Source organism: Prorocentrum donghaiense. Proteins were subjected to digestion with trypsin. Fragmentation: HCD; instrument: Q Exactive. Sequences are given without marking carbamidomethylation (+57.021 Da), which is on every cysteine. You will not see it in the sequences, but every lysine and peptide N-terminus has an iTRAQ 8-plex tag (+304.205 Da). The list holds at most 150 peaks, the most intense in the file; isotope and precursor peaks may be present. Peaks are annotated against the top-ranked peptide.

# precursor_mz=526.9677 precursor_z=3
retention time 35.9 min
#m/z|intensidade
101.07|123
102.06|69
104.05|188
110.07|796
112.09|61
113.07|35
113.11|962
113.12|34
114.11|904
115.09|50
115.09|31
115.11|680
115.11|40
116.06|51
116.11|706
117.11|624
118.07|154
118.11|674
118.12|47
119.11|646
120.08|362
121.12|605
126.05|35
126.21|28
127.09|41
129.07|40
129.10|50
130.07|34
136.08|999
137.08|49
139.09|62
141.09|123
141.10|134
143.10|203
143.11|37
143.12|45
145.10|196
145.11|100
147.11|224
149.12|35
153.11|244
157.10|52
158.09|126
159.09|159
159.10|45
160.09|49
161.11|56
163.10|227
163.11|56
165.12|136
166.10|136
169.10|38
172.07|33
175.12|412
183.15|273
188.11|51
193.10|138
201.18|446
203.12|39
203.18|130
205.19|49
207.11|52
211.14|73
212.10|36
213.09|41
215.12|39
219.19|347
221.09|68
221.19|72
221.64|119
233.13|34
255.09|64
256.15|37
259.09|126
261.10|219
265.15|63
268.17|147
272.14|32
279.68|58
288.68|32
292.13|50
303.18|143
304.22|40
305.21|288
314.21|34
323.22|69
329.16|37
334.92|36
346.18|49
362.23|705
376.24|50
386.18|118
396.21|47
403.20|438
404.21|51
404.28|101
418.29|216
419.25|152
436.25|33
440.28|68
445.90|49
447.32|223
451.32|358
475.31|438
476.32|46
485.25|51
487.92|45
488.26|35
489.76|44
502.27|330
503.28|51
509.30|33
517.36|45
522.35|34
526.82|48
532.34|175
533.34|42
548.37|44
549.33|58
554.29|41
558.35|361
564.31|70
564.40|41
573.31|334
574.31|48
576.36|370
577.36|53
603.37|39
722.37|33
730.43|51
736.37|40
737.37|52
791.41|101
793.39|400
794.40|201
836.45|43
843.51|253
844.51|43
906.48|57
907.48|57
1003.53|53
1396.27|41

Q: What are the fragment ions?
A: 175.12 is y1+; 346.18 is y3+; 403.20 is y4+; 502.27 is y5+; 573.31 is y6+; 736.37 is y7+; 793.39 is y8+; 906.48 is y9+; 1003.53 is y10+; 362.23 is b1+; 475.31 is b2+; 576.36 is b3+; 843.51 is b6+; 158.09 is y1-NH3+; 272.14 is y2-NH3+; 329.16 is y3-NH3+; 386.18 is y4-NH3+; 485.25 is y5-NH3+; 558.35 is b3-H2O+; 447.32 is a2+; 548.37 is a3+; 268.17 is PLG internal; 292.13 is GYA internal; 112.09 is imm(R-NH3); 136.08 is imm(Y); 305.21 is intact tag; 113.11 is tag reporter; 113.12 is tag reporter; 114.11 is tag reporter; 115.11 is tag reporter; 115.11 is tag reporter; 116.11 is tag reporter; 117.11 is tag reporter; 118.11 is tag reporter; 118.12 is tag reporter; 119.11 is tag reporter; 121.12 is tag reporter; 137.08 is imm(Y) isotope; 404.21 is y4+ isotope; 476.32 is b2+ isotope; 503.28 is y5+ isotope; 574.31 is y6+ isotope; 577.36 is b3+ isotope; 794.40 is y8+ isotope; 844.51 is b6+ isotope; 907.48 is y9+ isotope

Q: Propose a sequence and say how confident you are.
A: GITPLGYAVGGNR 0.99